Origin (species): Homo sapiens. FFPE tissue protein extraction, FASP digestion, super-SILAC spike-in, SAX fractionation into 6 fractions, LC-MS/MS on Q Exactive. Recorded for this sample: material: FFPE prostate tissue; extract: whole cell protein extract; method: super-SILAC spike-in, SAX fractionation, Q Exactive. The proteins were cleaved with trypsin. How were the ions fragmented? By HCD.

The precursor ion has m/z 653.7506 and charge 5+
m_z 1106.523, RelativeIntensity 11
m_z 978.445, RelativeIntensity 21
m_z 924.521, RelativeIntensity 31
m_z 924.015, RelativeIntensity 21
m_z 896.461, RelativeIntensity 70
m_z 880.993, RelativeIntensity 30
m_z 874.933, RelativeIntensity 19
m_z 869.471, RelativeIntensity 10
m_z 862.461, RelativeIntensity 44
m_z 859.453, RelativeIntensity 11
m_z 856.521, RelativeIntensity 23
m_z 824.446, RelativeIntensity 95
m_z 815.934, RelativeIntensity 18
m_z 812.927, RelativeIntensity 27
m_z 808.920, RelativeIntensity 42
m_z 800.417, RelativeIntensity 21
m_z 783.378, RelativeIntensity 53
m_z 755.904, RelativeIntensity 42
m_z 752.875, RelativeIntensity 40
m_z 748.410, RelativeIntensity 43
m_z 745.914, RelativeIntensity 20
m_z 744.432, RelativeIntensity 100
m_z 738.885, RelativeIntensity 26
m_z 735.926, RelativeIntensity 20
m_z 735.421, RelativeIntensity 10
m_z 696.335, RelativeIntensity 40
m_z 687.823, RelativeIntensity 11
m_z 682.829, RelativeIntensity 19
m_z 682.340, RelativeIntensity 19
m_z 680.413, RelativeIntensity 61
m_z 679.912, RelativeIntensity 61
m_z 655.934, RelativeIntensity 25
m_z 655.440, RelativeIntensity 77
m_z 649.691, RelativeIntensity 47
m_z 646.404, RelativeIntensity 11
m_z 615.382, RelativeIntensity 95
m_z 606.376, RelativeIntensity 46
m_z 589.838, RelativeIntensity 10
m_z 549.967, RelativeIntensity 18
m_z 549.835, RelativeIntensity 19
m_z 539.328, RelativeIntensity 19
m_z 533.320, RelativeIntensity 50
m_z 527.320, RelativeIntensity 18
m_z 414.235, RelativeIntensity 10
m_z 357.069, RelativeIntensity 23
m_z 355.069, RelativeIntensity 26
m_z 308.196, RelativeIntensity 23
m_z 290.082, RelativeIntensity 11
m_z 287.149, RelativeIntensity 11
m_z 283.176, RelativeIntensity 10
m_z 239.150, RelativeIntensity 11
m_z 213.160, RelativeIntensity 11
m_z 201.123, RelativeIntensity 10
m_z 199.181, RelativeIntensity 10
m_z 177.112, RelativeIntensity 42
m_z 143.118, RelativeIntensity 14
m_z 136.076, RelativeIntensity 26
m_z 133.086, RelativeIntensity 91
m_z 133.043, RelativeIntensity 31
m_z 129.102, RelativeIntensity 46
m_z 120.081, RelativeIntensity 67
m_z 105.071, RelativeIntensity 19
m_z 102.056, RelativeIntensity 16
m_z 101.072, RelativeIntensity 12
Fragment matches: 615.382: y6 | 308.196: y6++ | 856.521: y8 +LQ | 549.835: y10++ +NK | 606.376: y11++ +I | 679.912: y12++ +F | 744.432: y13++ +E | 824.446: y14++ +C(cam) | 549.967: y14+++ | 880.993: y15++ +L | 978.445: b9 | 1106.523: b10 +K | 696.335: b13++ +DGI | 752.875: b14++ +I | 129.102: y1-H2O | 735.421: y13-H2O++ | 735.926: y13-NH3++ | 815.934: y14-NH3++ | 687.823: b13-NH3++ | 800.417: b15-H2O++ | 143.118: a2 | 414.235: internal DGLK | 101.072: Q immonium | 102.056: E immonium | 120.081: F immonium | 133.043: C(cam) immonium | 680.413: y12++ isotope
Likeliest peptide: IGNNFM(ox)DGLKDGIILC(cam)EFINKLQPGSVKK
Reliability: probable
PTMs: oxidation on M6 and carbamidomethylation on C16; Precursor mass error: +3.7 ppm; Share of listed intensity explained: 48%; Cleavages seen: 11 of 28; Protein: Calponin-1 (CNN1, P51911); Species: Homo sapiens; Measured neutral mass: 3263.717 Da; Stretches of unproven order: I1-L9, D11-I13, N20-K21, L22-Q23, P24-K29